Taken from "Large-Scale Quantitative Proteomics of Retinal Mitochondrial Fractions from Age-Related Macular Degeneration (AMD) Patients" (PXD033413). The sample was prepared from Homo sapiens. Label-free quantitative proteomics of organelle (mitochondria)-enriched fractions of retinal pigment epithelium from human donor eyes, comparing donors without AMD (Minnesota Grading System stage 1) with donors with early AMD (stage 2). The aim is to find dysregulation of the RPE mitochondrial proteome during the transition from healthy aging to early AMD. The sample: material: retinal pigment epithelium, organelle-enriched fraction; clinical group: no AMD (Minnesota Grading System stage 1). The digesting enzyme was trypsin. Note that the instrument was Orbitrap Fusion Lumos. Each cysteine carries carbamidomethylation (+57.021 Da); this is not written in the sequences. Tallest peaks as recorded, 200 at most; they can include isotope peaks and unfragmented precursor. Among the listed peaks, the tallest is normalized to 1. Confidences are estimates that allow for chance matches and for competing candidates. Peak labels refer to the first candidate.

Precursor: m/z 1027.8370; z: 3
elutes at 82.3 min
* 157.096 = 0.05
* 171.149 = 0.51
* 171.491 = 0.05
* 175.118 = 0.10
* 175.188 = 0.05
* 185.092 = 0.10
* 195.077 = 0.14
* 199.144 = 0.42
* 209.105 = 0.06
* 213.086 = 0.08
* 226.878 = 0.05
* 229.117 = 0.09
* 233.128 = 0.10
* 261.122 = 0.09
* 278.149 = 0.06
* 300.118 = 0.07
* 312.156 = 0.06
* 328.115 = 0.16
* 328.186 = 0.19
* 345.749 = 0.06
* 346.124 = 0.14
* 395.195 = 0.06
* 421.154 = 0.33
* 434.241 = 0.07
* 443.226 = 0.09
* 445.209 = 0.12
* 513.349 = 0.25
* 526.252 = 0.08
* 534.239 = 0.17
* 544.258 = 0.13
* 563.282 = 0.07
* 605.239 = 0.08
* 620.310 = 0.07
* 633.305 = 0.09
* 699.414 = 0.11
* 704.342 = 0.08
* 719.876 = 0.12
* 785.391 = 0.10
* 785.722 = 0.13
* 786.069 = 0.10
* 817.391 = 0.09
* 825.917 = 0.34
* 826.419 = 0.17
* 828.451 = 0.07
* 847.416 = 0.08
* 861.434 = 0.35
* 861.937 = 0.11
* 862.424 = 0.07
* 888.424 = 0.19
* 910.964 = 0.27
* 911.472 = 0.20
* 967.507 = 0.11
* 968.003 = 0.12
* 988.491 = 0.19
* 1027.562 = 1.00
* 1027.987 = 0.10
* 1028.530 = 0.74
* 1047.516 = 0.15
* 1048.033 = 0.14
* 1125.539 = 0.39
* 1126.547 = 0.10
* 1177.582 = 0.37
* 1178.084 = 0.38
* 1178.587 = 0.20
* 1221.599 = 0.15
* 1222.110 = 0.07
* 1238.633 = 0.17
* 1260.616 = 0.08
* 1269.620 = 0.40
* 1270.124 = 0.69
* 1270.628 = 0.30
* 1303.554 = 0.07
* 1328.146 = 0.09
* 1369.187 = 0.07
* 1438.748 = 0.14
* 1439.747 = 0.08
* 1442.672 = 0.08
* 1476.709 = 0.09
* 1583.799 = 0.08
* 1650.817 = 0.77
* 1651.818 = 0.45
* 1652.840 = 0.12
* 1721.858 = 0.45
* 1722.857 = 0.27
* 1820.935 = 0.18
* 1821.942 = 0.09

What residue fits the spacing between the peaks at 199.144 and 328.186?
The spacing of 129.042 matches glutamate (E), whose residue mass is 129.043.

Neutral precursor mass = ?
3080.489 Da, obtained as 3 × (m/z − 1.00728).

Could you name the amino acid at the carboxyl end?
Arginine, R.

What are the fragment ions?
175.118 (y1), 513.349 (y4), 699.414 (y6), 828.451 (y7), 988.491 (y8), 1125.539 (y9), 563.282 (y9(2+)), 1238.633 (y10), 1438.748 (y12), 719.876 (y12(2+)), 1650.817 (y14), 825.917 (y14(2+)), 1721.858 (y15), 861.434 (y15(2+)), 1820.935 (y16), 910.964 (y16(2+)), 967.507 (y17(2+)), 1177.582 (y20(2+)), 1269.620 (y22(2+)), 199.144 (b2), 328.186 (b3), 544.258 (b5), 1047.516 (b19(2+)), 1221.599 (y10-17), 817.391 (y14-17(2+)), 1260.616 (y22-18(2+)), 526.252 (b5-18), 171.149 (a2), 157.096 (internal PS-28), 185.092 (internal PS), 213.086 (internal DP), 229.117 (internal VE), 233.128 (internal PY-28), 261.122 (internal PY), 300.118 (internal DPS), 328.115 (internal ETD-18), 346.124 (internal ETD), 421.154 (internal PYC), 445.209 (internal PSPY), 534.239 (internal PYCI), 605.239 (internal PSPYC), 633.305 (internal PYCIV), 704.342 (internal PYCIVA), 826.419 (y14(2+) isotope), 861.937 (y15(2+) isotope), 911.472 (y16(2+) isotope), 968.003 (y17(2+) isotope), 1126.547 (y9 isotope), 1178.084 (y20(2+) isotope), 1178.587 (y20(2+) 2nd isotope), 1270.124 (y22(2+) isotope), 1270.628 (y22(2+) 2nd isotope), 1439.747 (y12 isotope), 1651.818 (y14 isotope), 1722.857 (y15 isotope), 1821.942 (y16 isotope)

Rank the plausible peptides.
VVETDPSPYCIVAPDTVIHCEGEPIKR 99%